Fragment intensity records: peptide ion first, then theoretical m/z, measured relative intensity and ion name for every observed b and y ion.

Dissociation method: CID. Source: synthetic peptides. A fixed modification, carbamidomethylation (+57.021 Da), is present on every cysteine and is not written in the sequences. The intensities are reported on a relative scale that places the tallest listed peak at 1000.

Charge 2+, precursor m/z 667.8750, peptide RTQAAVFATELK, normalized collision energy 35
260.197: I = 200 y2
314.182: I = 10 b6^2+
386.215: I = 20 b3
387.716: I = 70 b7^2+
389.239: I = 110 y3
423.235: I = 70 b8^2+
457.252: I = 20 b4
473.759: I = 60 b9^2+
490.287: I = 110 y4
528.289: I = 90 b5
538.280: I = 20 b10^2+
561.324: I = 160 y5
589.824: I = 20 y11^2+
594.822: I = 20 b11^2+
627.357: I = 460 b6
708.393: I = 140 y6
774.426: I = 230 b7
807.461: I = 30 y7
845.463: I = 290 b8
878.498: I = 20 y8
946.510: I = 170 b9
949.535: I = 20 y9
1075.553: I = 1000 b10
1077.594: I = 30 y10
1178.642: I = 50 y11
1188.637: I = 410 b11

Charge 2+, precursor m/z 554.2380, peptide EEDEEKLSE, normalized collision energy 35
235.092: I = 667 y2
259.092: I = 125 b2
348.177: I = 208 y3
367.682: I = 42 y6^2+
374.119: I = 208 b3
380.653: I = 83 b6^2+
425.195: I = 208 y7^2+
437.195: I = 292 b7^2+
476.271: I = 1000 y4
480.711: I = 250 b8^2+
489.717: I = 417 y8^2+
503.162: I = 250 b4
605.314: I = 458 y5
632.205: I = 208 b5
734.357: I = 167 y6
760.300: I = 83 b6
849.384: I = 333 y7
873.384: I = 83 b7
960.416: I = 167 b8
978.426: I = 42 y8

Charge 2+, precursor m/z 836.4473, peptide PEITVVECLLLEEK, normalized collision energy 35
276.155: I = 50 y2
340.187: I = 180 b3
405.198: I = 110 y3
441.234: I = 60 b4
518.282: I = 270 y4
540.303: I = 150 b5
631.366: I = 150 y5
639.371: I = 140 b6
723.400: I = 30 y12^2+
744.450: I = 60 y6
768.414: I = 80 b7
787.921: I = 10 y13^2+
904.481: I = 240 y7
928.444: I = 40 b8
1033.523: I = 520 y8
1041.529: I = 100 b9
1132.592: I = 1000 y9
1154.613: I = 250 b10
1231.660: I = 210 y10
1267.697: I = 160 b11
1332.708: I = 280 y11
1396.739: I = 90 b12
1445.792: I = 150 y12
1525.782: I = 50 b13

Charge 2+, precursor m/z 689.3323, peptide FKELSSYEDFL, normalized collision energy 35
276.171: I = 180 b2
279.170: I = 270 y2
303.168: I = 20 b5^2+
346.684: I = 20 b6^2+
394.197: I = 80 y3
405.213: I = 140 b3
428.216: I = 30 b7^2+
492.737: I = 40 b8^2+
518.297: I = 820 b4
523.240: I = 200 y4
550.251: I = 310 b9^2+
605.329: I = 780 b5
615.798: I = 230 y10^2+
623.785: I = 980 b10^2+
692.361: I = 20 b6
773.335: I = 310 y6
855.425: I = 500 b7
860.367: I = 580 y7
973.451: I = 100 y8
984.467: I = 620 b8
1099.494: I = 1000 b9
1102.494: I = 320 y9
1230.589: I = 30 y10
1246.563: I = 430 b10

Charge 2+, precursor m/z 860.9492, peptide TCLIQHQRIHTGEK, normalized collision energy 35
262.086: I = 62 b2
333.177: I = 125 y3
375.170: I = 125 b3
434.225: I = 438 y4
441.219: I = 62 b7^2+
488.254: I = 94 b4
553.297: I = 188 y9^2+
571.283: I = 250 y5
617.326: I = 62 y10^2+
644.341: I = 188 b10^2+
673.868: I = 156 y11^2+
684.367: I = 156 y6
694.864: I = 188 b11^2+
723.375: I = 188 b12^2+
730.410: I = 344 y12^2+
753.371: I = 62 b6
787.896: I = 1000 b13^2+
810.425: I = 125 y13^2+
840.469: I = 344 y7
881.430: I = 125 b7
968.527: I = 281 y8
1037.531: I = 312 b8
1105.586: I = 500 y9
1150.615: I = 406 b9
1233.645: I = 188 y10
1287.674: I = 594 b10
1346.729: I = 94 y11
1388.722: I = 62 b11

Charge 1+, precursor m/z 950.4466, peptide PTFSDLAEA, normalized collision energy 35
346.176: I = 10 b3
433.208: I = 60 b4
548.235: I = 300 b5
605.278: I = 20 y6
661.319: I = 250 b6
732.356: I = 610 b7
752.346: I = 40 y7
861.399: I = 1000 b8

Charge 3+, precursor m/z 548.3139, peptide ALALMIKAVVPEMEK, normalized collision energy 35
185.128: I = 50 b2
256.166: I = 30 b3
317.149: I = 150 y5^2+
366.683: I = 50 y6^2+
369.250: I = 20 b4
371.238: I = 30 b7^2+
407.196: I = 30 y3
456.291: I = 170 b9^2+
500.290: I = 40 b5
505.825: I = 310 b10^2+
515.784: I = 20 y9^2+
536.238: I = 10 y4
572.326: I = 40 y10^2+
613.374: I = 80 b6
633.291: I = 550 y5
637.846: I = 170 y11^2+
694.388: I = 150 y12^2+
729.907: I = 1000 y13^2+
732.360: I = 170 y6
741.469: I = 20 b7
786.449: I = 10 y14^2+
812.506: I = 90 b8
831.428: I = 20 y7
902.465: I = 40 y8
911.575: I = 130 b9
1010.643: I = 60 b10

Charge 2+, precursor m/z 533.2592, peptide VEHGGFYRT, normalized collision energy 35
366.177: I = 80 b3
419.204: I = 1000 y7^2+
423.199: I = 30 b4
439.230: I = 20 y3
473.730: I = 100 b8^2+
480.220: I = 10 b5
483.725: I = 70 y8^2+
586.298: I = 10 y4
627.289: I = 10 b6
643.320: I = 60 y5
700.341: I = 250 y6
837.400: I = 70 y7

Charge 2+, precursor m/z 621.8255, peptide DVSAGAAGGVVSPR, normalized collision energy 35
215.103: I = 40 b2
272.172: I = 310 y2
302.135: I = 30 b3
359.204: I = 1000 y3
371.714: I = 10 y8^2+
373.172: I = 40 b4
430.193: I = 40 b5
435.743: I = 20 y10^2+
458.272: I = 320 y4
471.262: I = 80 y11^2+
501.230: I = 200 b6
514.778: I = 410 y12^2+
557.341: I = 130 y5
564.312: I = 140 y13^2+
572.267: I = 390 b7
614.362: I = 230 y6
629.289: I = 30 b8
671.383: I = 720 y7
686.310: I = 70 b9
742.421: I = 400 y8
785.379: I = 230 b10
813.458: I = 110 y9
870.479: I = 250 y10
884.447: I = 930 b11
941.516: I = 60 y11
971.479: I = 340 b12
1028.548: I = 50 y12
1068.532: I = 10 b13